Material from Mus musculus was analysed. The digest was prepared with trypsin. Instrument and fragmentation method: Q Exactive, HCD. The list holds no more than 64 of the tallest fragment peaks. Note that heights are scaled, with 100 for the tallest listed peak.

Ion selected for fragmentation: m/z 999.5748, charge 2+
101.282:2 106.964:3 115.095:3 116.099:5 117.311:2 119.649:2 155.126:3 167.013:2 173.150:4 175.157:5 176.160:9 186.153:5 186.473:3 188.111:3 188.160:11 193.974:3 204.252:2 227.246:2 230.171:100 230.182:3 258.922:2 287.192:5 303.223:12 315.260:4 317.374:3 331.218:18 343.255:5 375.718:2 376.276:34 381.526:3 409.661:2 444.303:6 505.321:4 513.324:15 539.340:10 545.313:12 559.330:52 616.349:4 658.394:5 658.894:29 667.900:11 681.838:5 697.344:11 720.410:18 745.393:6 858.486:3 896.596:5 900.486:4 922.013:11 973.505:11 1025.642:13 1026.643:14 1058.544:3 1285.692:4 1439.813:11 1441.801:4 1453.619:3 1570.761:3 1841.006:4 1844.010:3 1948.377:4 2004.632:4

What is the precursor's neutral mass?
M = (m/z − 1.00728) × 2 = 1997.135 Da.

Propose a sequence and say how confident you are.
* (+229.16)-TLDGELDEK(+229.16)YK(+229.16)	99%

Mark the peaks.
230.171 → whole tag
303.223 → a1
331.218 → b1
376.276 → y1
444.303 → b2
539.340 → y2
559.330 → b3
616.349 → b4
720.410 → y8 2+
745.393 → b5
858.486 → b6
896.596 → y3
973.505 → b7
1025.642 → y4
1026.643 → y4 iso1
1439.813 → y8
1441.801 → b9-H2O

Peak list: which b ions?
b1, b2, b3, b4, b5, b6 and b7.

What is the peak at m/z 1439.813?
The ion y8 gives the peak at m/z 1439.813; it corresponds to the last 8 residues (GELDEKYK), charge 1+.